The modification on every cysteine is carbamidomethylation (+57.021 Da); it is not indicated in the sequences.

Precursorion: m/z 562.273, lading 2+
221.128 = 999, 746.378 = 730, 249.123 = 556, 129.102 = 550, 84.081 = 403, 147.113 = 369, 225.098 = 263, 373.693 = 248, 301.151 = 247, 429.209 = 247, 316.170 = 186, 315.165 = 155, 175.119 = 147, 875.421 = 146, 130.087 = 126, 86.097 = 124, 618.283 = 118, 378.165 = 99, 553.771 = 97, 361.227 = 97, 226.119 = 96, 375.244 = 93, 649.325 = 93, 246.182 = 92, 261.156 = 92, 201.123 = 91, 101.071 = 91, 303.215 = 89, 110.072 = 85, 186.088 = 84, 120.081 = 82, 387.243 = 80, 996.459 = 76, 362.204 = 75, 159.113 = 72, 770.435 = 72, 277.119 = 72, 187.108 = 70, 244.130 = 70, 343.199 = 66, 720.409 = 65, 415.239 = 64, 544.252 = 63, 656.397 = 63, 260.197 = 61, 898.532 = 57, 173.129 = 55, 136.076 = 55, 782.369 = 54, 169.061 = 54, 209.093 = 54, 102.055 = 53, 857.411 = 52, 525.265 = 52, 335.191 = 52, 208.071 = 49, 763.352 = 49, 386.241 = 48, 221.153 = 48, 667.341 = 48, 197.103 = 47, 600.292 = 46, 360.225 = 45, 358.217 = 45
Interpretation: TFEPSSGDRK (prob. 99%)
Chemical formula: C47H74N14O18; Theoretical neutral mass: 1122.5306 Da; Intensity explained: 56%; Bonds covered: 5 of 9; Organism: Mus musculus; Precursor neutral mass: 1122.531 Da
Ions assigned:
221.128 = 999 a2, 746.378 = 730 y7, 249.123 = 556 b2, 129.102 = 550 y1-H2O, 84.081 = 403 imm K-NH3, 147.113 = 369 y1, 225.098 = 263 ?, 373.693 = 248 y7++, 301.151 = 247 ?, 429.209 = 247 y8-H2O++, 316.170 = 186 ?, 315.165 = 155 ?, 175.119 = 147 ?, 875.421 = 146 y8, 130.087 = 126 y1-NH3, 86.097 = 124 ?, 618.283 = 118 ?, 378.165 = 99 b3, 553.771 = 97 ?, 361.227 = 97 ?, 226.119 = 96 ?, 375.244 = 93 ?, 649.325 = 93 y6, 246.182 = 92 ?, 261.156 = 92 ?, 201.123 = 91 ?, 101.071 = 91 ?, 303.215 = 89 y2, 110.072 = 85 ?, 186.088 = 84 ?, 120.081 = 82 imm F, 387.243 = 80 ?, 996.459 = 76 ?, 362.204 = 75 ?, 159.113 = 72 ?, 770.435 = 72 ?, 277.119 = 72 int. FE, 187.108 = 70 ?, 244.130 = 70 ?, 343.199 = 66 ?, 720.409 = 65 ?, 415.239 = 64 ?, 544.252 = 63 ?, 656.397 = 63 ?, 260.197 = 61 ?, 898.532 = 57 ?, 173.129 = 55 ?, 136.076 = 55 ?, 782.369 = 54 ?, 169.061 = 54 ?, 209.093 = 54 ?, 102.055 = 53 imm E, 857.411 = 52 y8-H2O, 525.265 = 52 ?, 335.191 = 52 ?, 208.071 = 49 ?, 763.352 = 49 ?, 386.241 = 48 ?, 221.153 = 48 ?, 667.341 = 48 ?, 197.103 = 47 ?, 600.292 = 46 ?, 360.225 = 45 ?, 358.217 = 45 ?

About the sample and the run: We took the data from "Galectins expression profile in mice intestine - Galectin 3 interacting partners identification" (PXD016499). Material from Mus musculus was analysed. Conditions of this sample: strain: C57BL/6; material: jejunum enterocytes. Protease: trypsin. Spectra were acquired by HCD fragmentation.